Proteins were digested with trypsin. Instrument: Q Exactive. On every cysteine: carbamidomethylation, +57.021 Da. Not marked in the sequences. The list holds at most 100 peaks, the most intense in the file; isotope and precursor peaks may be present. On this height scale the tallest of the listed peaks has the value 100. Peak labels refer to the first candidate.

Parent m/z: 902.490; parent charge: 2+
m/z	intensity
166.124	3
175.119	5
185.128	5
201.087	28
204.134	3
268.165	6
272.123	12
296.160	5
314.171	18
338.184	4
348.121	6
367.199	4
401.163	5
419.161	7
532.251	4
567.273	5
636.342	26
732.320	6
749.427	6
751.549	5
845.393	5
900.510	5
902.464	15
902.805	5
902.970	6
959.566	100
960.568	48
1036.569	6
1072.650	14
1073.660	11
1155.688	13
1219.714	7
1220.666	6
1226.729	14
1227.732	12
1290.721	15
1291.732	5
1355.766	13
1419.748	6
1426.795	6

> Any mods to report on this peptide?
Yes. Modification(s): oxidation on M7.

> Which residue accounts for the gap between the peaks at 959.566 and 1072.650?
The separation is 113.084, consistent with leucine or isoleucine (L/I) at residue mass 113.084.

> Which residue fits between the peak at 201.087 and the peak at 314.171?
A gap of 113.084 fits leucine or isoleucine (L/I), residue mass 113.084.

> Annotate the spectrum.
y1 +R 175.119 | y2 +Y 338.184 | y5 +GQL 636.342 | y6 +I 749.427 | y8 +PL 959.566 | y9 +I 1072.650 | y11 +AM(+15.99) 1290.721 | b2 +EA 201.087 | b3 +I 314.171 | b7 732.320 | y10-CH4SO 1155.688 | y11-CH4SO 1226.729 | y12-CH4SO 1355.766 | y13-CH4SO 1426.795 | b3-H2O 296.160 | b4-H2O 367.199 | b6-H2O 567.273 | int. AI 185.128 | int. AEA 272.123 | int. EAM(+15.99) 348.121 | int. AEAM(+15.99) 419.161 | y8 isotope 960.568 | y9 isotope 1073.660 | y11-CH4SO isotope 1227.732 | y11 isotope 1291.732

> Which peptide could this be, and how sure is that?
EAIAEAM(+15.99)IPLIGQLYR (prob. 0.99)

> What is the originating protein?
Glyceraldehyde-3-phosphate dehydrogenase (gap, A0A0D6H5J6), residues 22 to 37 (not unique: other genes encoding it, 5).

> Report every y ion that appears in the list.
y1, y2, y5, y6, y8, y9 and y11.